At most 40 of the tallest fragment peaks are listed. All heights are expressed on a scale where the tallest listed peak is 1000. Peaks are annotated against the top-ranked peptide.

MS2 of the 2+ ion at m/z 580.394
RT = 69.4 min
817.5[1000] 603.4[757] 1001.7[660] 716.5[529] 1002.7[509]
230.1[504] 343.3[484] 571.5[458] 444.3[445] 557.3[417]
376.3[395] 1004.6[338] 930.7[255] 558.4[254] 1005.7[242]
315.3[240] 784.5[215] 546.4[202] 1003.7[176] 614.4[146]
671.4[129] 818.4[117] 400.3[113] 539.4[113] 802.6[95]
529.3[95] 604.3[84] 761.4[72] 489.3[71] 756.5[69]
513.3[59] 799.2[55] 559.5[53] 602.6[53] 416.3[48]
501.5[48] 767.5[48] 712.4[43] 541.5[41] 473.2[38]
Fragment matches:
376.3 y1+
489.3 y2+
546.4 y3+
603.4 y4+
716.5 y5+
817.5 y6+
343.3 b1+
444.3 b2+
557.3 b3+
614.4 b4+
671.4 b5+
784.5 b6+
400.3 y6-H2O++
539.4 b3-H2O+
767.5 b6-NH3+
315.3 a1+
416.3 a2+
756.5 a6+
529.3 a3+ or y3-NH3+
571.5 precursor-H2O++
604.3 y4+ M+1
818.4 y6+ M+1
Match: [TMT6plex]-LTIGGIK[TMT6plex]
ID confidence: near certain
Other possibilities: none close
Mods: a TMT 6/10/11-plex tag on the N-terminus and a TMT 6/10/11-plex tag on K7
Chemical formula: C48[13C]8H100N10[15N]2O13
Intensity explained: 64%
Cleavages seen: 6 of 6
From protein: Napsin-A (NAPSA, O96009)
Location: 155-161
Protein's organism: Homo sapiens
Neutral mass: 1158.773 Da

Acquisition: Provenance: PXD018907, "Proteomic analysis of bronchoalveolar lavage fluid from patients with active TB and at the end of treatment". Sample origin: Homo sapiens. The sample: material: bronchoalveolar lavage fluid supernatant; mixed groups: active TB pretreatment and end of treatment in one TMT set; extract: albumin and IgG depleted, C18 StageTip fractionated peptides; fraction: fraction 7. Enzymatic digestion was performed using trypsin. MS/MS on Orbitrap Fusion Lumos, fragmentation by CID. MS2 resolution: low (0.5 m/z tolerance).